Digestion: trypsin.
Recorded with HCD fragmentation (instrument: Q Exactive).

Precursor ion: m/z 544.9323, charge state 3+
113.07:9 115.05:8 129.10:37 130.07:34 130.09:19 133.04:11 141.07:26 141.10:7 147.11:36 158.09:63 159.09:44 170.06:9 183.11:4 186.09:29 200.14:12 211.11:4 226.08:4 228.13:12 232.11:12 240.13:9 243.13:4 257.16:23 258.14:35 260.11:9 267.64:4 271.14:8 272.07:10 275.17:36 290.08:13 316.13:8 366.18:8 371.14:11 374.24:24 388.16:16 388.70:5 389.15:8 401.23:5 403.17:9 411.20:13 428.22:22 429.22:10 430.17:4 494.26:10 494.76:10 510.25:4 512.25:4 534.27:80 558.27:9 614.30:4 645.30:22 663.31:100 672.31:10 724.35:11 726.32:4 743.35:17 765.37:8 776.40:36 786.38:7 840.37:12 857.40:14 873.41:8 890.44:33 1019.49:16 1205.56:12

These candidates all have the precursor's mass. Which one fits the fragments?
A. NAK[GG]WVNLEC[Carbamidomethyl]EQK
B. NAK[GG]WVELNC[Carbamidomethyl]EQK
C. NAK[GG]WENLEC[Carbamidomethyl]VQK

Answer: C
Matched b and y ions by option: 9 for A, 9 for B and 18 for C.

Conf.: 99%
Ion assignments: y1-18 129.10 | y1-17 130.09 | imm C(cam) 133.04 | y1 147.11 | a2 158.09 | imm W 159.09 | b2 186.09 | internal NL-28 200.14 | internal NL 228.13 | internal C[Carbamidomethyl]V-28 232.11 | internal LE 243.13 | y2-18 257.16 | y2-17 258.14 | internal C[Carbamidomethyl]V 260.11 | y4^2 267.64 | internal EC[Carbamidomethyl]-18 272.07 | y2 275.17 | internal EC[Carbamidomethyl] 290.08 | internal WE 316.13 | internal EC[Carbamidomethyl]V-18 371.14 | y3 374.24 | internal C[Carbamidomethyl]VQ 388.16 | y6^2 388.70 | internal EC[Carbamidomethyl]V 389.15 | internal LEC[Carbamidomethyl] 403.17 | b3-17 411.20 | b3 428.22 | internal WEN 430.17 | y8^2 510.25 | y4 534.27 | internal K[GG]WE 558.27 | b4 614.30 | y5-18 645.30 | y5 663.31 | internal K[GG]WEN 672.31 | y10^2 724.35 | b5-17 726.32 | b5 743.35 | y6 776.40 | b6-17 840.37 | b6 857.40 | y7-17 873.41 | y7 890.44 | y8 1019.49 | y9 1205.56